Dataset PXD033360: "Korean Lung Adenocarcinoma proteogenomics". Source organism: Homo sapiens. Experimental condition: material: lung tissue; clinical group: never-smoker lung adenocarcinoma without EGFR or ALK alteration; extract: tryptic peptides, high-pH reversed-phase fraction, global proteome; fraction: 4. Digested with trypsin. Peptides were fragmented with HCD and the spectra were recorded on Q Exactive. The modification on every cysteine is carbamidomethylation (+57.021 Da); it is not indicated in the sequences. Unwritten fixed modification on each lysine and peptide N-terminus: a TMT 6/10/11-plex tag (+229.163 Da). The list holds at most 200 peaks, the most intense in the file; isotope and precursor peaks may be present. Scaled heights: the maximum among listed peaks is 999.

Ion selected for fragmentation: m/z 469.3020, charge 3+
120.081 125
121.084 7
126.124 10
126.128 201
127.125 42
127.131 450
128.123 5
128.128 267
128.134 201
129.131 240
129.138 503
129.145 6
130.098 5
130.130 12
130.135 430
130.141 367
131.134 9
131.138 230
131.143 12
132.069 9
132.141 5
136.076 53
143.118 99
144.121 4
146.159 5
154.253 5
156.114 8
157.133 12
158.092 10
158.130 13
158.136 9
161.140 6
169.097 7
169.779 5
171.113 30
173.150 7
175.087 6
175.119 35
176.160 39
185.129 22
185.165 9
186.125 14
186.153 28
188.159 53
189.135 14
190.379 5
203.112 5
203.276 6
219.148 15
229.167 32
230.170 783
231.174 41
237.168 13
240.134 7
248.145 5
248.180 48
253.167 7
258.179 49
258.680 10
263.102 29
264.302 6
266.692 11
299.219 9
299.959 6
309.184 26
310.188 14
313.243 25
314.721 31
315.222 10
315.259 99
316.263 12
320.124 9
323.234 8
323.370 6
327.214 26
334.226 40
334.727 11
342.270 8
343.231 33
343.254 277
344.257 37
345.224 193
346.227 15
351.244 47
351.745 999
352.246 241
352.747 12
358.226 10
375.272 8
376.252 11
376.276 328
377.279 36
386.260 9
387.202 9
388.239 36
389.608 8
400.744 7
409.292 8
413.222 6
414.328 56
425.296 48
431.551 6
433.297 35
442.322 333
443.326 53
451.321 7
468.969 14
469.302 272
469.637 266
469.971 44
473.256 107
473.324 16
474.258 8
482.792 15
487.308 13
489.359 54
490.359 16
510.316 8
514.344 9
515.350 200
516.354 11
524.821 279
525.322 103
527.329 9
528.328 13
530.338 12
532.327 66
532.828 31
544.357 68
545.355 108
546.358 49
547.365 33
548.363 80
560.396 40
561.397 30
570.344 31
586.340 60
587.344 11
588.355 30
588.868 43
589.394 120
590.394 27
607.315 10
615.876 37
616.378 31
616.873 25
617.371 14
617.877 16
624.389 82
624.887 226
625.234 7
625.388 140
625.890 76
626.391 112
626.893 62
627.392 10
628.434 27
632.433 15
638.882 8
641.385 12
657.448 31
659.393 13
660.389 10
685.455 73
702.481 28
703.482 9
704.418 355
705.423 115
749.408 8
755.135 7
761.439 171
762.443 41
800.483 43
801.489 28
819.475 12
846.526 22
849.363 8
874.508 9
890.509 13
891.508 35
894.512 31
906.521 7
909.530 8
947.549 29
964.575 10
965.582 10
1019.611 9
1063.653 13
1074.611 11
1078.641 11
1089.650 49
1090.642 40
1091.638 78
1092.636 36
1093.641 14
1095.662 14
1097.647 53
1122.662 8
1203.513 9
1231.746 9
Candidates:
1. LVFDGLRK (0.99)
PTMs: only the fixed ones | Formula: C60[13C]8H114N14[15N]2O15 | Calculated monoisotopic mass: 1404.8859 Da | Intensity explained: 70% | Bonds covered: 7 of 7 | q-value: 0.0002 | Organism: Homo sapiens | Measured neutral mass: 1404.884 Da | Stretches of unproven order: none
Fragment matches: 120.081 is imm F, 121.084 is imm F 13C, 126.124 is reporter, 126.128 is reporter, 127.125 is reporter, 127.131 is reporter, 128.123 is reporter, 128.128 is reporter, 128.134 is reporter, 129.131 is reporter, 129.138 is reporter, 129.145 is reporter, 130.130 is reporter, 130.135 is reporter, 130.141 is reporter, 131.134 is reporter, 131.138 is reporter, 131.143 is reporter, 132.141 is reporter 13C, 143.118 is internal GL-CO, 144.121 is internal GL-CO 13C, 171.113 is internal GL, 230.170 is tag ion, 231.174 is tag ion 13C, 258.179 is y2-NH3^2, 258.680 is y2-NH3^2 13C, 263.102 is internal FD, 266.692 is y2^2, 314.721 is y3-NH3^2, 315.222 is y3-NH3^2 13C, 315.259 is a1, 316.263 is a1 13C, 320.124 is internal FDG, 323.234 is y3^2, 327.214 is internal GLR, 343.231 is y4-NH3^2, 343.254 is b1, 344.257 is b1 13C, 351.745 is y4^2, 352.246 is y4^2 13C, 352.747 is y4^2 13C2, 376.276 is y1, 377.279 is y1 13C, 400.744 is y5-NH3^2, 414.328 is a2, 442.322 is b2, 443.326 is b2 13C, 469.302 is precursor^3, 469.637 is precursor^3 13C, 469.971 is precursor^3 13C2, 482.792 is y6^2, 515.350 is y2-NH3, 516.354 is y2-NH3 13C, 532.327 is y7^2, 532.828 is y7^2 13C, 589.394 is b3, 590.394 is b3 13C, 628.434 is y3-NH3, 685.455 is y4-NH3, 702.481 is y4, 703.482 is y4 13C, 704.418 is b4, 705.423 is b4 13C, 761.439 is b5, 762.443 is b5 13C, 800.483 is y5-NH3, 801.489 is y5-NH3 13C, 947.549 is y6-NH3, 964.575 is y6, 965.582 is y6 13C, 1063.653 is y7